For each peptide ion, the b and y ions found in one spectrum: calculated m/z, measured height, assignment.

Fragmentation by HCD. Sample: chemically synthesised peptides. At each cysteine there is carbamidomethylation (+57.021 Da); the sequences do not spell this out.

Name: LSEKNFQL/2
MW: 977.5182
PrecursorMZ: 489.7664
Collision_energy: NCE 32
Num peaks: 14
132.1019 76 y1
201.1234 80 b2
260.1605 13 y2
330.1660 5 b3
360.1898 20 b6++
407.2289 10 y3
458.2609 15 b4
521.2719 5 y4
572.3038 44 b5
649.3668 37 y5
719.3723 61 b6
778.4094 50 y6
847.4308 29 b7
865.4414 100 y7

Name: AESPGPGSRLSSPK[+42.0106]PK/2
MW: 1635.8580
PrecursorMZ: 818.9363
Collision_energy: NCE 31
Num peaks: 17
147.1128 8 y1
201.0870 10 b2
244.1656 100 y2
288.1190 3 b3
511.3239 15 y4
598.3559 12 y5
675.3804 70 y13++
697.3572 5 b14++
718.8964 71 y14++
745.8835 4 b15++
783.4177 5 y15++
1039.5167 3 b11
1126.5487 22 b12
1195.6793 4 y11
1252.7008 4 y12
1349.7535 10 y13
1393.7070 85 b14

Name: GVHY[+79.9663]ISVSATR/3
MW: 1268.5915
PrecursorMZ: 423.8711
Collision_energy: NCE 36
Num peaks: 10
175.1190 27 y1
294.1561 33 b3
347.2037 23 y3
369.1545 2 b6++
434.2358 100 y4
533.3042 9 y5
537.1857 35 b4
620.3362 6 y6
650.2698 10 b5
737.3018 10 b6

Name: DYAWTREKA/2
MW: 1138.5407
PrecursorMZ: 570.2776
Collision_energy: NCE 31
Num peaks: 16
218.1499 9 y2
279.0975 94 b2
347.1925 2 y3
350.1347 38 b3
395.7140 21 y6++
431.2325 63 y7++
503.2936 12 y4
512.7642 31 y8++
525.7538 2 b8++
536.2140 3 b4
604.3413 63 y5
790.4206 100 y6
793.3628 5 b6
861.4577 93 y7
922.4053 9 b7
1050.5004 2 b8

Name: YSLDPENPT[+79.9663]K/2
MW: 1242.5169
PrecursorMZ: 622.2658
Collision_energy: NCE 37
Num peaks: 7
147.1128 70 y1
251.1026 94 b2
425.1796 32 y3
539.2225 22 y4
765.3179 100 y6
880.3448 24 y7
916.4047 19 b8

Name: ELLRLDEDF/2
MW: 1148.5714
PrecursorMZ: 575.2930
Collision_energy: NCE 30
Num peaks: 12
166.0863 100 y1
243.1339 19 b2
281.1132 39 y2
492.7535 3 b8++
512.3191 7 b4
625.4032 5 b5
740.4301 19 b6
794.3679 15 y6
869.4727 23 b7
907.4520 35 y7
984.4996 69 b8
1020.5360 5 y8

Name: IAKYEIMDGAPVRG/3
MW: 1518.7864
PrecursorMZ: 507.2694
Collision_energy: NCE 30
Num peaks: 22
185.1284 8 b2
214.6344 32 y4++
250.1530 2 y5++
303.1683 2 b5++
313.2234 2 b3
331.2088 6 y3
359.7103 3 b6++
401.6974 2 y8++
428.2616 100 y4
476.2867 2 b4
482.7440 2 b8++
499.2987 11 y5
511.2548 3 b9++
556.3202 57 y6
605.3293 22 b5
671.3471 65 y7
703.8585 9 y13++
718.4134 29 b6
802.3876 14 y8
915.4717 3 y9
1021.5023 4 b9
1207.5776 5 y11

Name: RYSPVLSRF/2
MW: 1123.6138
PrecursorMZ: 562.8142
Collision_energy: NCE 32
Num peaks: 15
166.0863 67 y1
320.1717 8 b2
322.1874 22 y2
359.7159 6 y6++
407.2037 22 b3
409.2194 6 y3
480.2747 100 b8++
522.3035 11 y4
603.3250 80 b5
621.3719 5 y5
716.4090 69 b6
718.4246 47 y6
803.4410 32 b7
805.4567 51 y7
968.5200 70 y8

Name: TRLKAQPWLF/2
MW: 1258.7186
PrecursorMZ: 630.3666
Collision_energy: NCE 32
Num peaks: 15
166.0863 20 y1
258.1561 4 b2
279.1703 20 y2
371.2401 6 b3
398.2454 15 b7++
465.2496 4 y3
491.2851 74 b8++
499.3351 9 b4
547.8271 79 b9++
562.3024 19 y4
570.3722 12 b5
698.4308 100 b6
795.4835 4 b7
981.5629 28 b8
1094.6470 5 b9

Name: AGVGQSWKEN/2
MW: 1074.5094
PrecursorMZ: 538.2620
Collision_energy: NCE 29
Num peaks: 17
129.0659 8 b2
133.0608 21 y1
228.1343 20 b3
262.1034 5 y2
285.1557 18 b4
390.1983 29 y3
396.1878 10 y6++
413.2143 7 b5
474.2327 5 y8++
500.2463 5 b6
502.7434 3 y9++
576.2776 20 y4
663.3097 51 y5
791.3682 16 y6
848.3897 100 y7
943.4632 10 b9
1004.4796 7 y9

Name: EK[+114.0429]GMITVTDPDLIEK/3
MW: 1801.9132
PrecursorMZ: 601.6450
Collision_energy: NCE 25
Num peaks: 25
147.1128 4 y1
276.1554 4 y2
357.7053 28 y6++
372.1878 3 b2
387.6944 5 b6++
389.2395 5 y3
415.2187 6 y7++
429.2092 2 b3
437.2286 3 b7++
465.7426 5 y8++
487.7524 4 b8++
502.3235 5 y4
515.2768 3 y9++
560.2497 4 b4
617.3505 4 y5
673.3338 16 b5
714.4033 100 y6
774.3815 45 b6
829.4302 42 y7
873.4499 17 b7
930.4778 78 y8
974.4976 3 b8
1029.5463 12 y9
1089.5245 4 b9
1130.5940 3 y10

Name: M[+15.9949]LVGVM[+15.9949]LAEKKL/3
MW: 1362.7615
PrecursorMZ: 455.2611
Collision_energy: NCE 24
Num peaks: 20
132.1019 4 y1
194.6496 2 y3++
260.1969 5 y2
261.1267 23 b2
294.6894 2 y5++
351.2314 2 y6++
360.1952 16 b3
388.2918 7 y3
417.2166 3 b4
424.7491 16 y7++
474.2834 7 y8++
502.7941 77 y9++
516.2850 6 b5
517.3344 7 y4
552.3283 100 y10++
588.3715 10 y5
608.8703 17 y11++
663.3204 5 b6
701.4556 9 y6
848.4910 3 y7

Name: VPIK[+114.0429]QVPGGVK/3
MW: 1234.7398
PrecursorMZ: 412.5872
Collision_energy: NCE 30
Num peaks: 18
147.1128 8 y1
197.1284 8 b2
229.1421 29 y5++
246.1812 3 y2
303.2027 6 y3
310.2125 2 b3
340.7081 5 b5++
360.2242 19 y4
457.2769 100 y5
463.7745 2 y8++
520.3166 2 y9++
552.3504 4 b4
556.3453 6 y6
568.8430 9 y10++
680.4090 16 b5
684.4039 3 y7
779.4774 3 b6
926.5418 2 y8

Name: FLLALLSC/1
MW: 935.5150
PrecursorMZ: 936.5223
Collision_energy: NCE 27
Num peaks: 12
179.0485 5 y1
261.1598 13 b2
266.0805 21 y2
374.2438 25 b3
379.1646 12 y3
445.2809 83 b4
492.2487 11 y4
558.3650 100 b5
563.2858 9 y5
671.4490 40 b6
676.3698 6 y6
758.4811 10 b7